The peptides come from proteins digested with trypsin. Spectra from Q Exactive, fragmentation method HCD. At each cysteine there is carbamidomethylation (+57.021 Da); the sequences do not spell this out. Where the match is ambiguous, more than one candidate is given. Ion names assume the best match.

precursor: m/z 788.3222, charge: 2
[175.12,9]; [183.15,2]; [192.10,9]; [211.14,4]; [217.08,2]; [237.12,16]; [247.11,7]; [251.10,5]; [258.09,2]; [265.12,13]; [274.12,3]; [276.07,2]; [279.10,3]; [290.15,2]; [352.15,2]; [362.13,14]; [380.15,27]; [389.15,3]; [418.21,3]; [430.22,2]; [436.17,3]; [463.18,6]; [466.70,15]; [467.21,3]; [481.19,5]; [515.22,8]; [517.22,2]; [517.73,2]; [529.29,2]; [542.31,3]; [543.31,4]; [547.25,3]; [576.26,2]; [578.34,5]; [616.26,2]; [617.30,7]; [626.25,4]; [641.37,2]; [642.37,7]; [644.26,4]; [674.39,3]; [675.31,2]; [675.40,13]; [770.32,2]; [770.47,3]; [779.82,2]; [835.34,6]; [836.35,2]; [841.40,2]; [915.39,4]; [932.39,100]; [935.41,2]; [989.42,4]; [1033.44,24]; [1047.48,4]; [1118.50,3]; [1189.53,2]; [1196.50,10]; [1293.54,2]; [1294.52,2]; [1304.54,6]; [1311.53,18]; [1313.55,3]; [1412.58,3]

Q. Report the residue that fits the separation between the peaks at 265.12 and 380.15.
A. The observed gap, 115.03, agrees with the residue mass of aspartate (D), 115.03.

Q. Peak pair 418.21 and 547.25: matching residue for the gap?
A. Gap: 129.04 | Match: glutamate (E) | Residue mass: 129.04

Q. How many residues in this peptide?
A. It has 12 residues.

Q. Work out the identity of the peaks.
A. 932.39 (y_7), 380.15 (b_3), 1033.44 (y_8), 1311.53 (y_10), 237.12 (a_2), 466.70 (y_7(2+)), 362.13 (b_3-H2O), 265.12 (b_2), 1196.50 (y_9), 175.12 (y_1), 247.11 (b_2-H2O), 835.34 (y_6), 481.19 (int TDYT), 251.10 (int DY-CO), 626.25 (b_5-H2O), 644.26 (b_5), 547.25 (y_4), 418.21 (y_3), 279.10 (int DY), 1412.58 (y_11), 517.73 (y_8(2+) iso1), 290.15 (y_2), 517.22 (y_8(2+)), 217.08 (int TD), 258.09 (int PC), 616.26 (a_5), 675.31 (y_5), 352.15 (a_3)

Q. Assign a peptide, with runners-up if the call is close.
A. YTDYTPCQEQDR
Confidence in the match: 0.99

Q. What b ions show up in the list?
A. b2, b3 and b5.

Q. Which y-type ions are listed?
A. y1, y2, y3, y4, y5, y6, y7, y8, y9, y10 and y11.